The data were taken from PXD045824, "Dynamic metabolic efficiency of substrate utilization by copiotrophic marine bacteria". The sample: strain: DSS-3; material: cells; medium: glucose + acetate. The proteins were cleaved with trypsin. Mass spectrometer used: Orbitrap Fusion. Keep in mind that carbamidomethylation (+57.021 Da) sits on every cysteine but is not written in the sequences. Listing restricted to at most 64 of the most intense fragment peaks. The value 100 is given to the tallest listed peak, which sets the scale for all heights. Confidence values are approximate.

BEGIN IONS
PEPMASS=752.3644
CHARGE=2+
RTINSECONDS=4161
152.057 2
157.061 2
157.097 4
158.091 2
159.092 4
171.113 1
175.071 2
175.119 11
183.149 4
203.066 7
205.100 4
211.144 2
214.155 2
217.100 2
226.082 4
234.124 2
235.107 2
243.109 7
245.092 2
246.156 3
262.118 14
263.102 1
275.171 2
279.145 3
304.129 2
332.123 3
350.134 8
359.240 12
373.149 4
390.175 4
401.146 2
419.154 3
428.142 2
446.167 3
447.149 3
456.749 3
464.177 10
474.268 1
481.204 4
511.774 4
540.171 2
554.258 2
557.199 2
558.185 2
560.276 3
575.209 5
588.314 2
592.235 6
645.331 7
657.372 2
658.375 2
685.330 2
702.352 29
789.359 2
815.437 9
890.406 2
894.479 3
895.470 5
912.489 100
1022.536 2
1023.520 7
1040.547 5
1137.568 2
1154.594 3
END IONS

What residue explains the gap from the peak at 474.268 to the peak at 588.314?
The peaks are 114.046 apart, matching asparagine (N) with residue mass 114.043.

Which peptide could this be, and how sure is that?
SDFNQPIGGNDLAR (confidence 0.99)

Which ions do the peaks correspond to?
y1	175.119
y2	246.156
y3	359.240
y4	474.268
y5	588.314
y6	645.331
y7	702.352
y8	815.437
y9	912.489
y9^2	456.749
y10	1040.547
y11	1154.594
b2	203.066
b3	350.134
b4	464.177
b5	592.235
y1-NH3	158.091
y7-NH3	685.330
y9-H2O	894.479
y9-NH3	895.470
y10-H2O	1022.536
y10-NH3	1023.520
y10-H2O^2	511.774
y11-NH3	1137.568
b3-H2O	332.123
b4-H2O	446.167
b4-NH3	447.149
b5-NH3	575.209
a2	175.071
IG internal	171.113
PI-CO internal	183.149
PI internal	211.144
FN-CO internal	234.124
DF-CO internal	235.107
NQ internal	243.109
FN internal	262.118
DF internal	263.102
FNQ internal	390.175
PIGGND internal	554.258

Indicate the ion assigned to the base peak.
The ion y9 gives the peak at m/z 912.489; it corresponds to the last 9 residues (PIGGNDLAR), charge 1+.

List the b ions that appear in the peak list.
b2, b3, b4 and b5.

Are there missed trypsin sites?
No missed sites.